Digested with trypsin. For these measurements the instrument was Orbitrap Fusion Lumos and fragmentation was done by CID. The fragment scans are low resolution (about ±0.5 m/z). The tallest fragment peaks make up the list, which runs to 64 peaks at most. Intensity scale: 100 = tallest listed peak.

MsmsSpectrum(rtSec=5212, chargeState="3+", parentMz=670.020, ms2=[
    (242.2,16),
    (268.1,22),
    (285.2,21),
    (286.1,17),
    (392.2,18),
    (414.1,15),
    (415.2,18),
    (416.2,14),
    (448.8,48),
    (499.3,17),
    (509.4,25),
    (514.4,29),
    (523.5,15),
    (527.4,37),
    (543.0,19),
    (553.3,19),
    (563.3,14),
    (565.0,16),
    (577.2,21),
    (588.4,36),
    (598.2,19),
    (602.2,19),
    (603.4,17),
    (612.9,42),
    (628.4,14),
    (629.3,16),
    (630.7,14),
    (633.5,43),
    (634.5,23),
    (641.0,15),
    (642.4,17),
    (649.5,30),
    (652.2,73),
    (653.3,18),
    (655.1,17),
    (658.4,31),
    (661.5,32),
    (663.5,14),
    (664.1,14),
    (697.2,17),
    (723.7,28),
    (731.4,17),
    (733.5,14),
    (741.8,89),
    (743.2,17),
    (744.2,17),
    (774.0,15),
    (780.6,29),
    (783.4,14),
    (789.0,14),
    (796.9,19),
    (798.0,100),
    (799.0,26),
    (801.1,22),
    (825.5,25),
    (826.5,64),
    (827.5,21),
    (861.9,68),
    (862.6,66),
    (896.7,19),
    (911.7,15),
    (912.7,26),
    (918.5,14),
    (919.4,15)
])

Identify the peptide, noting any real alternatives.
ATLQITDLHANVETEAGPK (very high, 99%)

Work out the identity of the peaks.
268.1: b3-18, 414.1: b4, 509.4: b5-18, 527.4: b5, 602.2: y6, 612.9: y17(3+), 628.4: b6, 633.5: y12(2+), 731.4: y7, 741.8: y14(2+), 798.0: y15(2+), 861.9: y16(2+), 918.5: y17(2+)

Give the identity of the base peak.
For m/z 798.0, the assignment is y15(2+): the last 15 residues (ITDLHANVETEAGPK), charge 2+.

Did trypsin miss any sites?
There are none.

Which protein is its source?
Cysteine desulfurase (sufC, U1FFP1), residues 2 to 20.

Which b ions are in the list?
b4, b5 and b6.